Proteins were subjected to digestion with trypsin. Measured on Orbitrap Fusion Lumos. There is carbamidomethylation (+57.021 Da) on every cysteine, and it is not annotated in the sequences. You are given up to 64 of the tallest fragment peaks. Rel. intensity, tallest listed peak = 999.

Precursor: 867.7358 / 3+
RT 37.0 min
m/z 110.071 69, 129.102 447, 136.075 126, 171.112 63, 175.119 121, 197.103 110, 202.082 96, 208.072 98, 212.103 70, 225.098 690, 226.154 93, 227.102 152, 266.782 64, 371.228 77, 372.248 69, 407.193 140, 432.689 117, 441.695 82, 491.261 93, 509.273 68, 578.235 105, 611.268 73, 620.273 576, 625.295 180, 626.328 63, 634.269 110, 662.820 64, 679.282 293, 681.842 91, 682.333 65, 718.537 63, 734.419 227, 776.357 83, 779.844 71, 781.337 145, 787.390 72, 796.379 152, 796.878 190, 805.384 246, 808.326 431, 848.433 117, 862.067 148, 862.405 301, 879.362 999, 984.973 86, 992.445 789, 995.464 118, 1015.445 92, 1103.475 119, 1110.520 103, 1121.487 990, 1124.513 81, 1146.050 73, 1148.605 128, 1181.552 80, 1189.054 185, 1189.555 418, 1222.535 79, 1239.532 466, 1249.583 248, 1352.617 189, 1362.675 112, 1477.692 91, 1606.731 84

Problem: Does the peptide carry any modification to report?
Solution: No modifications to list.

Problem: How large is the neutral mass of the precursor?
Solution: The neutral mass is 2600.186 Da, from (m/z − 1.00728) × 3.

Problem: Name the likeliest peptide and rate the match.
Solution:
1. SHSANHFTIEDLKEIAETCNER	0.99

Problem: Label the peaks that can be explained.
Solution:
imm. H: 110.071
y1: 175.119
a2: 197.103
b2: 225.098
internal LKE: 371.228
b8-H2O++: 432.689
b8++: 441.695
y4: 578.235
b11-H2O++: 611.268
b11++: 620.273
y10++: 625.295
b6: 634.269
y5: 679.282
y11++: 681.842
b7: 781.337
b14-H2O++: 796.379
b14-H2O++ isotope: 796.878
b14++: 805.384
y6: 808.326
precursor-NH3+++: 862.067
precursor-NH3+++ isotope: 862.405
y7: 879.362
y8: 992.445
b9: 995.464
y9-H2O: 1103.475
y9: 1121.487
b10: 1124.513
y20++: 1189.054
y20++ isotope: 1189.555
b11: 1239.532
y10: 1249.583
b12: 1352.617
y11: 1362.675
y12: 1477.692
y13: 1606.731

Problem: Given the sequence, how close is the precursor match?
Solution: The computed m/z is 867.7381; the error is therefore -2.7 ppm.

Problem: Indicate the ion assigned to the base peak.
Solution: m/z 879.362: y7, the last 7 residues (AETCNER), charge 1+.

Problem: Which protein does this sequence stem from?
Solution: Collagenase (CLI71_01600, A0A0S3UK85), residues 40 to 61; it is shared, with other genes numbering 8.

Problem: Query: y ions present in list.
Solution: y1, y4, y5, y6, y7, y8, y9, y10, y11, y12, y13 and y20.